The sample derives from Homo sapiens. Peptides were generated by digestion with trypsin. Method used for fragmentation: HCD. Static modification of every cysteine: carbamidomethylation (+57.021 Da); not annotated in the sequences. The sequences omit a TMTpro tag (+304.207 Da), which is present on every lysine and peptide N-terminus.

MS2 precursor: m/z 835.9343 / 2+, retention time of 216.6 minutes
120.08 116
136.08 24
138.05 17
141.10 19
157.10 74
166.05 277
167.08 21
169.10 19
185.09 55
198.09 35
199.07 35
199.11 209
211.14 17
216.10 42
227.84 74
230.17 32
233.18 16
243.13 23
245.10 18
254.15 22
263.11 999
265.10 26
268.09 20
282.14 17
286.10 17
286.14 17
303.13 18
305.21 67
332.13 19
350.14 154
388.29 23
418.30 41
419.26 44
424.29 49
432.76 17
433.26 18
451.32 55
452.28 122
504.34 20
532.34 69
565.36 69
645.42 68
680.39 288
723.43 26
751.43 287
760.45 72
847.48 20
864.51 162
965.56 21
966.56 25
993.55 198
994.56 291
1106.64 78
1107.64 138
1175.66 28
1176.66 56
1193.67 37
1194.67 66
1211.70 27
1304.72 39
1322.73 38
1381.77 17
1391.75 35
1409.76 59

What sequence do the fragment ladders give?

Precursor m/z 835.9343, charge 2+, neutral mass 1669.854 Da.

y series, reading in from the C-terminus, initial value water plus a proton (19.018):
y1 166.05: +147.03 = M(+15.99)
y2 263.11: +97.06 = P
y3 350.14: +87.03 = S
From the final y ion to the full peptide (MH+): 1320.72 = a stretch that the mass alone does not identify

Here is the b series, read from the N-terminus and starting from a proton (1.007):
b1 452.28: +451.27 = F with the terminal +304.21
b2 565.36: +113.08 = L/I
b3 680.39: +115.03 = D
b4 751.43: +71.04 = A
b5 864.51: +113.08 = L/I
b6 993.55: +129.04 = E
b7 1106.64: +113.09 = L/I
b8 1193.67: +87.03 = S

Given the precursor mass, the b ion at 1193.67 and the y ion at 350.14 break bonds that are 128.06 apart: Q

The peptide matched here is FLDALELSQSPM[Oxidation]; its mass is calculated as 1669.856 Da. The mass differences alone cannot distinguish L from I.

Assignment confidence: 0.99
Ion assignments: 263.11 y2 | 680.39 b3 | 751.43 b4 | 166.05 y1 | 199.11 y2-CH4SO | 993.55 b6 | 864.51 b5 | 350.14 y3 | 452.28 b1 | 120.08 immonium F | 1106.64 b7 | 157.10 SP-CO internal | 565.36 b2 | 305.21 whole tag | 185.09 SP internal | 424.29 a1 | 216.10 SQ internal | 1193.67 b8 | 198.09 SQ-H2O internal | 1175.66 b8-H2O | 723.43 a4 | 243.13 LE internal | 167.08 SP-H2O internal | 965.56 a6 | 332.13 y3-H2O | 303.13 SQS internal | 245.10 y2-H2O | 286.14 y3-CH4SO